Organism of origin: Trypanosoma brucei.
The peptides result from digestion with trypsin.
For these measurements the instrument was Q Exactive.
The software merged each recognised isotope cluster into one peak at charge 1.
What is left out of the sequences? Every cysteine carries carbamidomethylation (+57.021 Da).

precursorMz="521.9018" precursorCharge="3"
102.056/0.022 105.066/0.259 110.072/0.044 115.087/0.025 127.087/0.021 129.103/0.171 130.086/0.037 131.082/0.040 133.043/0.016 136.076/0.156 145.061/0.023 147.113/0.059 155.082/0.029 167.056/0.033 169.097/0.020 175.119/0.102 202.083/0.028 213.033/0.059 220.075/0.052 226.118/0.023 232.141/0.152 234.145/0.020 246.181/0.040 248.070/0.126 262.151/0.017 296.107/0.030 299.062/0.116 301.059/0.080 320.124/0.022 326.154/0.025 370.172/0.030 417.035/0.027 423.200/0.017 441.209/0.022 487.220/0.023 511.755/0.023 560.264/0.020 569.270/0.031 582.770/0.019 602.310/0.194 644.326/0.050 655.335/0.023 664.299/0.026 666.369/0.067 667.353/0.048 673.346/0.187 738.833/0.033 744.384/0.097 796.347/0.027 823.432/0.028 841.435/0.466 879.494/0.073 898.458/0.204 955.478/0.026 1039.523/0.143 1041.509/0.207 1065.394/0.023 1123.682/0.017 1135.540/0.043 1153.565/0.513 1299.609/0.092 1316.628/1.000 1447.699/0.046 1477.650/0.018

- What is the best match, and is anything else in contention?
  SCYNCGRPGHISR
Assignment confidence: 0.99
Alternative assignments: none found

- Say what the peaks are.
  - 1316.63: y11
- 1153.57: y10
- 136.08: Imm-Y
- 1039.52: y9
- 248.07: b2
- 175.12: y1
- 1299.61: y11-NH3
- 879.49: y8
- 666.37: y6
- 220.08: a2
- 110.07: Imm-H
- 738.83: y12 2+
- 155.08: int(PG)
- 511.76: y9-NH3 2+
- 127.09: int(PG-CO)
- 262.15: y2
- 133.04: Imm-C(cam)

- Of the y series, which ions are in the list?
  y1, y2, y6, y8, y9, y10, y11 and y12.

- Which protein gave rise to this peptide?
  Universal minicircle sequence binding protein (UMSBP), putative (Tb10.70.0800, Q38AZ9), residues 68 to 80.